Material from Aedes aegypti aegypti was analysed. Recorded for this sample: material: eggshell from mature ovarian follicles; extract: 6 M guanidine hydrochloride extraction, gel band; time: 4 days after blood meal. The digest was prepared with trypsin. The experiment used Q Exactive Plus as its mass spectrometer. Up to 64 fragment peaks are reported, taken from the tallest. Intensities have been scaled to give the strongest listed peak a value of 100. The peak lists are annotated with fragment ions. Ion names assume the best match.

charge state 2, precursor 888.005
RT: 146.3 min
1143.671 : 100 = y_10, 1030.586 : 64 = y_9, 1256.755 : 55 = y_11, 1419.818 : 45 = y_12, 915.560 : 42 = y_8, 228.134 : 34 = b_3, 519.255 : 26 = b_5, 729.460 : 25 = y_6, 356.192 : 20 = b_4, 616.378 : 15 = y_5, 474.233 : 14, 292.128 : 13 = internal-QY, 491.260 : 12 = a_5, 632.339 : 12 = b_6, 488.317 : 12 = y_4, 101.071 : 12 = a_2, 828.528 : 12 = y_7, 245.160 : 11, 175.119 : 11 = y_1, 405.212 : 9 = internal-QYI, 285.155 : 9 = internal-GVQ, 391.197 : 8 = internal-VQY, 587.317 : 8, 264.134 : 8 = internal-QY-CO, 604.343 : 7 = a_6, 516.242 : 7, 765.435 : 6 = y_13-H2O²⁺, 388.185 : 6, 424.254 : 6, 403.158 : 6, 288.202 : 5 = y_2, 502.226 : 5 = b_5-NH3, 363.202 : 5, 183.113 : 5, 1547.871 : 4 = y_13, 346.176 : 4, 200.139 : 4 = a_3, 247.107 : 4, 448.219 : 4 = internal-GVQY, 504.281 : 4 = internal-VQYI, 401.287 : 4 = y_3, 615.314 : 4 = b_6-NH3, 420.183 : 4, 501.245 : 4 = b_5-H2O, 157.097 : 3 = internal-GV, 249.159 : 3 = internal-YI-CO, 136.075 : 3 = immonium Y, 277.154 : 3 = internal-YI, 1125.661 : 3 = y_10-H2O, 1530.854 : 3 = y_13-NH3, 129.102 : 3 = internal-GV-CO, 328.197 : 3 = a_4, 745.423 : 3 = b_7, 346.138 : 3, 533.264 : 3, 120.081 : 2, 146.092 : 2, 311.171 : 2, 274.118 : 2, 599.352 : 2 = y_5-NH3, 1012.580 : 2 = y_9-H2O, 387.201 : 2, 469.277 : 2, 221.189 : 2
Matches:
1) AGVQYILDSVIQSLLR, probability 99%
Modified residues: none
Calculated monoisotopic mass: 1773.9989 Da
Intensity explained: 86%
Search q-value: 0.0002
Observed mass: 1773.995 Da
Residues the ladder does not order: A1-V3